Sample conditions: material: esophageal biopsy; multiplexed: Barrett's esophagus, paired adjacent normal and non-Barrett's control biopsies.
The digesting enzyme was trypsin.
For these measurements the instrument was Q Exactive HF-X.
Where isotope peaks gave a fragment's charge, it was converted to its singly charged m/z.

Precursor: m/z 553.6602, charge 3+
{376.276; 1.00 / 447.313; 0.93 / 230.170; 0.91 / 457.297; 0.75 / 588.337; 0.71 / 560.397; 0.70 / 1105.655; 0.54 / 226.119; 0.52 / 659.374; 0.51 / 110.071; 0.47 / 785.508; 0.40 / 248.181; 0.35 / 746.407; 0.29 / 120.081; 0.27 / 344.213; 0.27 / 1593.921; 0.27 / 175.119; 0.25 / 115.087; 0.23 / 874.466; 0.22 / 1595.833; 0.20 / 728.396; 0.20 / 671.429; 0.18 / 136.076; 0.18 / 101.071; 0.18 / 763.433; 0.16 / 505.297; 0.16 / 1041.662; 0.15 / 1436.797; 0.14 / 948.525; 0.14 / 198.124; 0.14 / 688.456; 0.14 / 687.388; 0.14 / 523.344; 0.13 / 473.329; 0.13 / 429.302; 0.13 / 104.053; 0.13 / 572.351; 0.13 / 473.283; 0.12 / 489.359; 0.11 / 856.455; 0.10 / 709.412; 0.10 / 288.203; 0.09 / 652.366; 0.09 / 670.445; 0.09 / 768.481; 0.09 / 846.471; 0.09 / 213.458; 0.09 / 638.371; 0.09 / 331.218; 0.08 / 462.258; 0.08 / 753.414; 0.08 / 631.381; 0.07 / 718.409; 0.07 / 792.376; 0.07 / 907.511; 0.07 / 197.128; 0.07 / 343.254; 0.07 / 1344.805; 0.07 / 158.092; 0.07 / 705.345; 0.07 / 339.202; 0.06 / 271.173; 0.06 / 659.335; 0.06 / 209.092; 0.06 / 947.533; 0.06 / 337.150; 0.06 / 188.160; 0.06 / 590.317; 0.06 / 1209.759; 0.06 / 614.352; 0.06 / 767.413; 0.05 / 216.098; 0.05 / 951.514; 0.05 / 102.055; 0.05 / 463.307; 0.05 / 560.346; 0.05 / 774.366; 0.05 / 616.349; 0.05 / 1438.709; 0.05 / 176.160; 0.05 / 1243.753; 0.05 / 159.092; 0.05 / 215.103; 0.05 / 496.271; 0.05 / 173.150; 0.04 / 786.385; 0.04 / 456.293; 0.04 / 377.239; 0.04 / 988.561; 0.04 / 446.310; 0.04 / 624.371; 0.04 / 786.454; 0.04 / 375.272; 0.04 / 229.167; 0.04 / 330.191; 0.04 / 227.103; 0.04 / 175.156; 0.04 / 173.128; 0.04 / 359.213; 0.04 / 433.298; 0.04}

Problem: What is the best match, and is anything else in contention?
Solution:
- (tmt)-NLMASQPQLAK(tmt)	0.99

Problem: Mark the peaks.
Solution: 376.276 -> y1, 447.313 -> y2, 230.170 -> whole tag, 457.297 -> b2, 588.337 -> b3, 560.397 -> y3, 226.119 -> int QP, 659.374 -> b4, 785.508 -> y5, 746.407 -> b5, 344.213 -> b1, 874.466 -> b6, 728.396 -> b5-H2O, 671.429 -> y4-NH3, 101.071 -> imm Q, 198.124 -> int QP-CO, 688.456 -> y4, 429.302 -> a2, 104.053 -> imm M, 856.455 -> b6-H2O, 670.445 -> y4-H2O, 768.481 -> y5-NH3, 846.471 -> a6, 631.381 -> a4, 718.409 -> a5, 339.202 -> int PQL, 216.098 -> int SQ, 560.346 -> a3

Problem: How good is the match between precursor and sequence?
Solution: m/z calculated: 553.6603. Resulting error: -0.2 ppm.